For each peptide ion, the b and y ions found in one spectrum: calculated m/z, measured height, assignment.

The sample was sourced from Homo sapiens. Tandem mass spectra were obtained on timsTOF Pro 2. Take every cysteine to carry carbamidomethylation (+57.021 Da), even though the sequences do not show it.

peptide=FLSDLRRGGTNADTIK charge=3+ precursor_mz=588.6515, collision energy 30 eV
348.192,45 b3
361.245,32 y3
516.775,10 y10++
609.323,58 b11++
644.841,40 b12++
702.355,72 b13++
752.397,33 y14++
752.879,100 b14++
809.421,81 b15++

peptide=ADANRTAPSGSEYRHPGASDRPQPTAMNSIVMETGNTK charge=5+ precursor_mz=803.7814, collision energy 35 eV
248.160,63 y2
390.681,100 y7++
419.225,37 y4
514.741,69 b11++
520.273,46 y5
649.315,76 y6
662.815,58 y12++
700.337,24 b7
780.356,21 y7
879.424,43 y8
941.444,79 b10
992.508,56 y9
1079.540,97 y10
1157.518,21 b12

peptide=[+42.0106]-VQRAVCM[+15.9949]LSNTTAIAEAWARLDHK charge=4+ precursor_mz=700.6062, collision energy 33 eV
249.145,33 b4++
284.172,39 y2
399.199,45 y3
508.754,46 b8++
563.294,42 y9++
598.812,53 y10++
655.354,60 y11++
668.384,32 y5
690.873,58 y12++
739.421,43 y6
741.397,54 y13++
791.920,8 y14++
848.942,100 y15++
892.458,42 y16++
925.500,24 y7
996.537,25 y8
1022.518,26 y18++
1125.580,43 y9
1196.617,41 y10
1309.701,33 y11

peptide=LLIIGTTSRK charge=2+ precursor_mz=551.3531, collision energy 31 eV
227.175,35 b2
340.259,32 b3
390.246,39 y3
453.344,43 b4
491.294,36 y4
510.365,61 b5
592.341,38 y5
649.363,75 y6
762.447,100 y7
875.531,41 y8
988.615,21 y9

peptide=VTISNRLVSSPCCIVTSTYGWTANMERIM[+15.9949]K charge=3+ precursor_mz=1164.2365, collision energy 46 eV
563.333,36 y4
648.315,83 y10++
808.882,44 y13++
843.937,100 b15++
970.568,7 b9
1008.497,43 y8
1057.600,79 b10
1169.028,14 y19++
1314.683,40 b12

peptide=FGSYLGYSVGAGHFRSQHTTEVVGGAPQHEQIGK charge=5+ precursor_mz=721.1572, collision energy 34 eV
204.134,54 y2
292.129,44 b3
356.193,45 y6++
455.193,24 b4
468.749,100 y8++
532.778,4 y10++
561.289,49 y11++
568.277,43 b5
574.320,47 y5
610.823,39 y12++
711.378,29 y6
722.338,67 b14++
775.402,49 y15++
788.361,31 b7
825.926,39 y16++
839.437,39 y7
843.905,52 b16++
907.934,32 b17++
936.490,77 y8
958.485,48 y18++
976.464,24 b18++
1007.527,17 y9
1064.548,8 y10
1121.570,20 y11
1220.638,29 y12
1319.707,57 y13

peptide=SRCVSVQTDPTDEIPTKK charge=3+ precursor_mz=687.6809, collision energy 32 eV
345.174,14 b6++
376.255,23 y3
404.171,51 b3
459.727,75 b8++
473.308,66 y4
503.239,31 b4
514.785,100 y9++
517.240,50 b9++
572.298,47 y10++
586.392,47 y5
590.271,42 b5
622.822,48 y11++
689.340,59 b6
715.435,21 y6
738.325,36 b13++
817.398,57 b7
830.462,30 y7
918.446,30 b8
931.509,32 y8
1028.562,29 y9
1033.473,30 b9
1143.589,32 y10
1244.637,27 y11
1346.600,15 b12